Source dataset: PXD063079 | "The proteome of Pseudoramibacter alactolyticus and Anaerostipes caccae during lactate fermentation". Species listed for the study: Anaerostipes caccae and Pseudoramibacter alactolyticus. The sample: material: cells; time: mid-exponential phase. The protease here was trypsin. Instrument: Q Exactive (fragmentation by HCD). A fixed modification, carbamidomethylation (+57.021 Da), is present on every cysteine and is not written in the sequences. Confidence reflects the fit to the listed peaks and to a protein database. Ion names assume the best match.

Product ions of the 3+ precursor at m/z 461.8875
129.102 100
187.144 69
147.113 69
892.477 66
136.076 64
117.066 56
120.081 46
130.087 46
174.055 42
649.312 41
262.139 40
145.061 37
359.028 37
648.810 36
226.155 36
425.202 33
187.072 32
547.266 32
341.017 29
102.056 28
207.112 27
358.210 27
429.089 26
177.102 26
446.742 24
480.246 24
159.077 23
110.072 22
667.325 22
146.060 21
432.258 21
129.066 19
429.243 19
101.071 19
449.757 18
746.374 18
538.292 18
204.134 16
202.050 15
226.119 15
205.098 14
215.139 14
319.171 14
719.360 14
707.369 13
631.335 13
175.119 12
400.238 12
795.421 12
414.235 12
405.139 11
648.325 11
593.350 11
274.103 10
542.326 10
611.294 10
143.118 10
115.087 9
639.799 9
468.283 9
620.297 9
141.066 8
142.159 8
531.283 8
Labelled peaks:
ion	m/z
imm E	102.056
a2+	117.066
y1-H2O+	129.102
y1-NH3+	130.087
imm Y	136.076
b2+	145.061
y1+	147.113
y2+	262.139
b3+	274.103
int(GEW[+31.9898])	405.139
y3+	425.202
y7++	446.742
int(PKEI)	468.283
y4+	538.292
y8-NH3++	547.266
y9-H2O++	611.294
y9++	620.297
y10-H2O++	639.799
y10++	648.810
y5-H2O+	649.312
y5+	667.325
int(PKEIYD)	746.374
y6+	795.421
y7+	892.477
Top candidate: SGEW[+31.9898]PKEIYDK
Match confidence: 0.90
Modified residues: dioxidation on W4; Chemical formula: C62H90N14O22; Precursor mass error: +3.8 ppm; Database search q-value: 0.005; Neutral mass: 1382.641 Da; Order not shown by the fragments: none